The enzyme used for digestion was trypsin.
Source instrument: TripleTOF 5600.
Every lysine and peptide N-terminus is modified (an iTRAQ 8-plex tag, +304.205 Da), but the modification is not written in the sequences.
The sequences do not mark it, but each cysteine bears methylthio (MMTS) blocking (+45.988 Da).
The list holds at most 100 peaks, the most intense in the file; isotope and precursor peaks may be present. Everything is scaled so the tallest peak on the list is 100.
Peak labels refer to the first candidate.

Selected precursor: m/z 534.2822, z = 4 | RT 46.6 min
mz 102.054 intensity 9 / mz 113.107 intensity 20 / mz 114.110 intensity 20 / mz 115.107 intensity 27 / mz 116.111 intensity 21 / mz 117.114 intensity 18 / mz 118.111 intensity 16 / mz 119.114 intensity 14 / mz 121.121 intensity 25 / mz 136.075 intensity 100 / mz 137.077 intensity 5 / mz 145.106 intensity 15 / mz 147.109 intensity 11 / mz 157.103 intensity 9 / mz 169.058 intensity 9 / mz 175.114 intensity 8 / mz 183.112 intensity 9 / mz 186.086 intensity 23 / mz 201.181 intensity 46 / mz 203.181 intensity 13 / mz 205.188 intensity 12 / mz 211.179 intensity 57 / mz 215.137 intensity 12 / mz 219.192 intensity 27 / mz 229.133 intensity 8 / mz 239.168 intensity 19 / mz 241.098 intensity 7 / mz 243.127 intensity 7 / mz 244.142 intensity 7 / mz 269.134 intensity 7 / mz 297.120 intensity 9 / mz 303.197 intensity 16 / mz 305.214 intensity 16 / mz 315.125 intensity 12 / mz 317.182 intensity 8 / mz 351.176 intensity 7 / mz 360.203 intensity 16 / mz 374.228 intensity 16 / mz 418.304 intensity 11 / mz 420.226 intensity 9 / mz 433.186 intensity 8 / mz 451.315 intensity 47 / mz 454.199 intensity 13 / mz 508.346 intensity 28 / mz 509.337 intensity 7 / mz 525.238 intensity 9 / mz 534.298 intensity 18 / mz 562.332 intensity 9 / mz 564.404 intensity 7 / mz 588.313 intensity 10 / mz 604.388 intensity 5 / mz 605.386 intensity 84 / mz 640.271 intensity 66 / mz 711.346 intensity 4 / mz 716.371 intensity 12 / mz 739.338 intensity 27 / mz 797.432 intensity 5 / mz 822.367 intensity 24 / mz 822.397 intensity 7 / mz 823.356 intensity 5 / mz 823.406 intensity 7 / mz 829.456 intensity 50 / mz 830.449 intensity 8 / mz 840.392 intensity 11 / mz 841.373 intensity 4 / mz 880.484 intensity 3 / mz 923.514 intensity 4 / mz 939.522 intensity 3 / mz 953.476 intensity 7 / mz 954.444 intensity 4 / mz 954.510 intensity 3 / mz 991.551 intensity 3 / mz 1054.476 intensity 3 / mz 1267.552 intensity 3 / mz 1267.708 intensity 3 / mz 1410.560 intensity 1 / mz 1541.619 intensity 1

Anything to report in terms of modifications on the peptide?
No, there is none to report.

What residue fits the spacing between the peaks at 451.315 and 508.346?
A gap of 57.031 fits glycine (G), residue mass 57.021.

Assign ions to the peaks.
136.08 = imm(Y) | 605.39 = y3 | 640.27 = b3 | 451.32 = y1 | 508.35 = y2 | 739.34 = b4 | 115.11 = tag reporter | 121.12 = tag reporter | 822.37 = b5-H2O | 186.09 = internal GQ | 116.11 = tag reporter | 113.11 = tag reporter | 114.11 = tag reporter | 117.11 = tag reporter | 303.20 = y3(2+) | 305.21 = cleaved tag | 118.11 = tag reporter | 119.11 = tag reporter | 454.20 = b1 | 215.14 = internal TL | 840.39 = b5 | 525.24 = b2 | 102.05 = imm(E) | 953.48 = b6 | 137.08 = imm(Y) isotope | 711.35 = a4

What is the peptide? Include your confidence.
{"CADVTLEGQVYPGK": "secure"}

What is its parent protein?
LRP chaperone MESD (MESD, Q14696), residues 180 to 193.

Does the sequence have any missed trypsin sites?
No site was missed.

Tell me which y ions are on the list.
y1, y2 and y3.

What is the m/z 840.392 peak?
m/z 840.392, ion b5, the first 5 residues (CADVT), charge 1+.